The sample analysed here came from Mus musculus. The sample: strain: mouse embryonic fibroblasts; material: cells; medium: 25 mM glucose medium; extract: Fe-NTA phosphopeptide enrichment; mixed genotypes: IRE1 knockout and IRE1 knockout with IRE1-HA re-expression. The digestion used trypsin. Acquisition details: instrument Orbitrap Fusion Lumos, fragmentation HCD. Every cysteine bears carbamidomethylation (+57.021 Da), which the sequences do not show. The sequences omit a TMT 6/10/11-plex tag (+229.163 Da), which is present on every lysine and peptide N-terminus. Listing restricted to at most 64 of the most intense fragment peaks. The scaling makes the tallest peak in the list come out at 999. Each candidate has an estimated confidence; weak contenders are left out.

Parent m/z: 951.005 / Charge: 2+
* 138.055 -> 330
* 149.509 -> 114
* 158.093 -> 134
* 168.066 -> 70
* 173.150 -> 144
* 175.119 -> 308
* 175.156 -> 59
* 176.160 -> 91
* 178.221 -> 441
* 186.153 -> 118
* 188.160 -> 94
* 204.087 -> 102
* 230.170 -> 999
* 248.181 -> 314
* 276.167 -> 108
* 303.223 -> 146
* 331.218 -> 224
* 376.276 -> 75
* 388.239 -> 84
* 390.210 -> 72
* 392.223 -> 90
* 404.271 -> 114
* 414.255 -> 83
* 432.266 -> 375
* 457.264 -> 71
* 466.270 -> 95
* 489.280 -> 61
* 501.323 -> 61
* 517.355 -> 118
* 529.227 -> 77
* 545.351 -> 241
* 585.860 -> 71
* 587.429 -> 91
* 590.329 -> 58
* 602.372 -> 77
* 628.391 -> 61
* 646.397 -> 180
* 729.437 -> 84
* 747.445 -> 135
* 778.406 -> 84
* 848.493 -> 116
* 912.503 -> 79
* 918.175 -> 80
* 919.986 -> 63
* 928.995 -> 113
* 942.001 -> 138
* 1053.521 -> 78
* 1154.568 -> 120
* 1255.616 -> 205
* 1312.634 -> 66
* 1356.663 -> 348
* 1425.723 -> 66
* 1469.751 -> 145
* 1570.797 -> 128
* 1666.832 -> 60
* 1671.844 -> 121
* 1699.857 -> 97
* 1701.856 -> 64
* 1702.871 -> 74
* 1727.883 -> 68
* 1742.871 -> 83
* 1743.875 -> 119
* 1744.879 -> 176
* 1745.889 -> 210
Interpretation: TTITTTTSSSTTVGSAR
How sure: secure, 99%
Mods: only the fixed ones
Elemental formula: C74[13C]4H138N21[15N]O32
Monoisotopic mass: 1899.9952 Da
Organism: Mus musculus
Neutral mass: 1899.995 Da
Order not fixed by the main ion series: T7-S9, S10-T11, G14-A16
Marked peaks:
158.093 → y1-NH3
175.119 → y1
230.170 → intact tag
303.223 → a1
331.218 → b1
390.210 → y4
404.271 → a2
414.255 → b2-H2O
432.266 → b2
489.280 → y5
517.355 → a3
545.351 → b3
590.329 → y6
628.391 → b4-H2O
646.397 → b4
729.437 → b5-H2O
747.445 → b5
778.406 → y8
848.493 → b6
942.001 → parent-H2O++
1053.521 → y11
1154.568 → y12
1255.616 → y13
1356.663 → y14
1469.751 → y15
1570.797 → y16